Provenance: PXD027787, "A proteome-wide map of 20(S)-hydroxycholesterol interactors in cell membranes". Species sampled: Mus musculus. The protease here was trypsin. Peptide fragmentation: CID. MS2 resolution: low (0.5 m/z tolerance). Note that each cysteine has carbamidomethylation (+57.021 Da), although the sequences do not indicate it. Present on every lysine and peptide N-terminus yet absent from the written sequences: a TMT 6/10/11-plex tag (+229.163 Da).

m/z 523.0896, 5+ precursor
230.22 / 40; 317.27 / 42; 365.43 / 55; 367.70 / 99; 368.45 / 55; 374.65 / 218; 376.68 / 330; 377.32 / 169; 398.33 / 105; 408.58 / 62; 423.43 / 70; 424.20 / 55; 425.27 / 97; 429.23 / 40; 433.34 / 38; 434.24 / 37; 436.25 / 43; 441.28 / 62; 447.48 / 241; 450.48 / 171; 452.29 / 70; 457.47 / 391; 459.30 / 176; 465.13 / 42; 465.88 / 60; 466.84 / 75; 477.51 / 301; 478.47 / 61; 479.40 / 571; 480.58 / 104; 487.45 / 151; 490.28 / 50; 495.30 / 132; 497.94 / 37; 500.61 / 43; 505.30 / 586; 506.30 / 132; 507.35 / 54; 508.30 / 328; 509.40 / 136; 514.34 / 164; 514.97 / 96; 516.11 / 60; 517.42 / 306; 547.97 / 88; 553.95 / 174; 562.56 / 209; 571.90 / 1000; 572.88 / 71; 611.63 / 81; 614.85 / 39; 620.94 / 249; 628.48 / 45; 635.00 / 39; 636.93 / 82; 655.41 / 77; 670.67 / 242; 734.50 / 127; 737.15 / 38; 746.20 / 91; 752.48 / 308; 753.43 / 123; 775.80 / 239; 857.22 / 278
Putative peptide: NKDHPAFAPLYFPTELHR
P(correct): 0.99
Monoisotopic mass: 2610.4113 Da | Protein's organism: Mus musculus | Neutral mass: 2610.412 Da
Fragment ions:
m/z 376.68: y6++
m/z 425.27: y3+
m/z 450.48: y7++
m/z 477.51: b4++
m/z 517.42: b10+++
m/z 571.90: b11+++
m/z 620.94: b12+++
m/z 635.00: b7++
m/z 636.93: y10++
m/z 655.41: y5+
m/z 670.67: b8++
m/z 746.20: y12++
m/z 752.48: y6+
m/z 753.43: y6+ iso1
m/z 775.80: b10++
m/z 857.22: b11++